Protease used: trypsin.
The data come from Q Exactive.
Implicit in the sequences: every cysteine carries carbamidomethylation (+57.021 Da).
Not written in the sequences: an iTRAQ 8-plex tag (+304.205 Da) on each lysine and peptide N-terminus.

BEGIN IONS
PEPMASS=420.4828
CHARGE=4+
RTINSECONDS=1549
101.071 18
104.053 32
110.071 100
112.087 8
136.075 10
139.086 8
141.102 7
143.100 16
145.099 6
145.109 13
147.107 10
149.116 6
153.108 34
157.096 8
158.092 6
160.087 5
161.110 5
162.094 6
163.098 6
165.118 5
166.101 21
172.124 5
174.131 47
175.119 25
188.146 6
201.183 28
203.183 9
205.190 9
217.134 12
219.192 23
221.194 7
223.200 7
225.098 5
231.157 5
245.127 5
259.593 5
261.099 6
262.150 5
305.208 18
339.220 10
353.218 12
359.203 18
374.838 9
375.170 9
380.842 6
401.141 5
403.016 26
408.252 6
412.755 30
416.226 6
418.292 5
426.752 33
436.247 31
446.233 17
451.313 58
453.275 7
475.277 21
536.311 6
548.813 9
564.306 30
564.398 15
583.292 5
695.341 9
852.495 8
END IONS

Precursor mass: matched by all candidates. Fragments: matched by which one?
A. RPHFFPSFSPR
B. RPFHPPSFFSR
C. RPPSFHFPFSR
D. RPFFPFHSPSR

D. b and y ions with a match: 3 for A, 4 for B, 3 for C and 11 for D.

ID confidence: very high
What each peak is:
| m/z | ion |
|---|---|
| 110.07 | imm(H) |
| 112.09 | imm(R-NH3) |
| 158.09 | y(1)-NH3 |
| 175.12 | y(1) |
| 231.16 | b(1)²⁺ |
| 245.13 | y(2)-NH3 |
| 262.15 | y(2) |
| 353.22 | b(3)²⁺ |
| 359.20 | y(3) |
| 416.23 | precursor-NH3⁴⁺ |
| 426.75 | b(4)²⁺ |
| 446.23 | y(4) |
| 475.28 | b(5)²⁺ |
| 548.81 | b(6)²⁺ |
| 583.29 | y(5) |
| 852.50 | b(4) |